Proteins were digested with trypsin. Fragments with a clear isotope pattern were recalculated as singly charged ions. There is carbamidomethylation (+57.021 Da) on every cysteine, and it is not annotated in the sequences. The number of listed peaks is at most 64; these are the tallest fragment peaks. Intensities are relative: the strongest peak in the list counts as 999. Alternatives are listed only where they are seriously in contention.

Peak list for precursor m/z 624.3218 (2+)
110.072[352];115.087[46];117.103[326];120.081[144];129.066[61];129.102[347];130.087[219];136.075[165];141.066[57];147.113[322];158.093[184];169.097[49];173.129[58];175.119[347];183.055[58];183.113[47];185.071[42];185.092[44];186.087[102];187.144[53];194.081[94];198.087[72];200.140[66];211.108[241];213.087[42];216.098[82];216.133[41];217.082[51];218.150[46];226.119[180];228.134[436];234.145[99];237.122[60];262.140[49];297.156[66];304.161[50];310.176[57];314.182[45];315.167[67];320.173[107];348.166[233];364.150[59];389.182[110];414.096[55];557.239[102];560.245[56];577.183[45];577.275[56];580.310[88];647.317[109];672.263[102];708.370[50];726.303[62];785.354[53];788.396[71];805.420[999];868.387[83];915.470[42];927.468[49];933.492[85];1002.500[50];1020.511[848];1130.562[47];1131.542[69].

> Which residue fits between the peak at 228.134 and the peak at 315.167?
Gap 87.033: serine (S), residue mass 87.032.

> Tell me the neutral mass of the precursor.
Neutral mass = 2 × (m/z − 1.00728) = 1246.629 Da.

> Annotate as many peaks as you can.
y1 +R (175.119), y2 +E (304.161), y4 +YI (580.310), y5 +Q (708.370), y6 +P (805.420), y8 +SQ (1020.511), b2 +VQ (228.134), b3 +S (315.167), y1-NH3 (158.093), y6-NH3 (788.396), y7-H2O (915.470), y8-H2O (1002.500), y9-H2O (1130.562), y9-NH3 (1131.542), b2-NH3 (211.108), b3-H2O (297.156), a2 (200.140), internal QS-H2O (198.087), internal QS (216.098), internal QP (226.119), internal PQY (389.182), immonium Y (136.075)

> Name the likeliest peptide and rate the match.
VQSQPQYIER
ID confidence: high